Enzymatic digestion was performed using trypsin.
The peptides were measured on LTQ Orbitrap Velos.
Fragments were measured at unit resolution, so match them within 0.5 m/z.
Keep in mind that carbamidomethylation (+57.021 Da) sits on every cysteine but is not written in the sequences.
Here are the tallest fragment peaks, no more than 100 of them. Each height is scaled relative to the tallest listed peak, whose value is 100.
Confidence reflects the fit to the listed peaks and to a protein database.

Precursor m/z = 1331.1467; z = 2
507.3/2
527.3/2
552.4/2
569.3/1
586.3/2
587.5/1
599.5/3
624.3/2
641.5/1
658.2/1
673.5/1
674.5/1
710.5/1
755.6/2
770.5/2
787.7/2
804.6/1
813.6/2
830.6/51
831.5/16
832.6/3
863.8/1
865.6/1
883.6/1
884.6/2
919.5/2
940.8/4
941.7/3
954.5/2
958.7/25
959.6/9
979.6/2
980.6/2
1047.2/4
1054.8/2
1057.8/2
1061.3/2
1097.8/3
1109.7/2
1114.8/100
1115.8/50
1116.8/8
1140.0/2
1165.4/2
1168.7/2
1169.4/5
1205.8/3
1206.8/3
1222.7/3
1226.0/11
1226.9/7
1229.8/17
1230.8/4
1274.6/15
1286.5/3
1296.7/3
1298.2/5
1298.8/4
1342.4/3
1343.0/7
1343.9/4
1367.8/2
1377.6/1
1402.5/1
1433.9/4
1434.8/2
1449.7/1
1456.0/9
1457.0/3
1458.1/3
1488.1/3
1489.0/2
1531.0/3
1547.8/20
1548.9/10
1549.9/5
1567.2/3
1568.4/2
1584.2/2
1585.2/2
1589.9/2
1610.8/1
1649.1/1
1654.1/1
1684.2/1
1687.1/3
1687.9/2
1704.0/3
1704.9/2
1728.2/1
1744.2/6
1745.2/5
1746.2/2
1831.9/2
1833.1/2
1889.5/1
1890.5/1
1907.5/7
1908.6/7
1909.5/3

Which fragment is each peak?
755.6 = b6+; 830.6 = y7+; 831.5 = y7+ isotope; 940.8 = y8-H2O+; 958.7 = y8+; 959.6 = y8+ isotope; 1047.2 = y17++; 1057.8 = y9+; 1097.8 = y10-NH3+; 1114.8 = y10+; 1115.8 = y10+ isotope; 1168.7 = y19++; 1226.0 = y20++; 1229.8 = y11+; 1230.8 = y11+ isotope; 1274.6 = y21++; 1343.0 = y12+; 1343.9 = y12+ isotope; 1456.0 = y13+; 1457.0 = y13+ isotope; 1547.8 = b12+; 1548.9 = b12+ isotope; 1704.0 = b14+; 1704.9 = b14+ isotope; 1831.9 = b15+; 1833.1 = b15+ isotope

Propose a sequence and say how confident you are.
NPNGWWYCQILDGVKPFKGWVP (0.90)

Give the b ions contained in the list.
b6, b12, b14 and b15.